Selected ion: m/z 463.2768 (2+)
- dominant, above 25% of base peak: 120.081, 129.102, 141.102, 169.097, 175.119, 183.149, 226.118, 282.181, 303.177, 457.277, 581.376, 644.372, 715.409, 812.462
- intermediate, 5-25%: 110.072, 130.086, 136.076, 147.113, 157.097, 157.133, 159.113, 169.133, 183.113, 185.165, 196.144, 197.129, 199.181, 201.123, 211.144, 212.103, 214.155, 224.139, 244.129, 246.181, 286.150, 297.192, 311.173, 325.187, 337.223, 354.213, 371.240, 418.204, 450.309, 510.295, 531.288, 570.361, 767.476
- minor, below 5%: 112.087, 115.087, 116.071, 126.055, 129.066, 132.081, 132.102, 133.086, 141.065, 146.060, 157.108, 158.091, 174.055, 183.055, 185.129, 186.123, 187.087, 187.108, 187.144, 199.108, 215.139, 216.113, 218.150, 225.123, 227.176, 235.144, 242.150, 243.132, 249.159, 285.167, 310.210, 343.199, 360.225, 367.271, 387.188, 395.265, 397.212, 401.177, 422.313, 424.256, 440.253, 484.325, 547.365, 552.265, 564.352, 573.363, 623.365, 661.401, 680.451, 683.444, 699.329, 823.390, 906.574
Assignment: LPALLDQR
Assignment confidence: very strong, 99%
Elemental formula: C41H72N12O12
Monoisotopic mass: 924.5393 Da
Matched intensity: 35%
Bonds covered: 7 of 7
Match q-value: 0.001
Neutral mass: 924.539 Da
Order not fixed by the main ion series: none
Interpreted peaks:
112.087,imm. R-NH3
157.108,y1-H2O
158.091,y1-NH3
175.119,y1
183.149,a2
211.144,b2
282.181,b3
285.167,y2-H2O
286.150,y2-NH3
303.177,y2
367.271,a4
395.265,b4
401.177,y3-NH3
418.204,y3
510.295,int PALLD
531.288,y4
644.372,y5
715.409,y6
812.462,y7

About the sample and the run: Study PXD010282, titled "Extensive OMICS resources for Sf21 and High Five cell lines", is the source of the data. The study's record names Spodoptera frugiperda and Trichoplusia ni. The sample: strain: Sf21; material: cells; extract: tryptic peptides, high pH reversed-phase prefractionated; method: MaxQuant Andromeda peak list, HCD FTMS. Digested with trypsin. Fragment m/z values are singly charged equivalents where a charge could be assigned, and as recorded otherwise.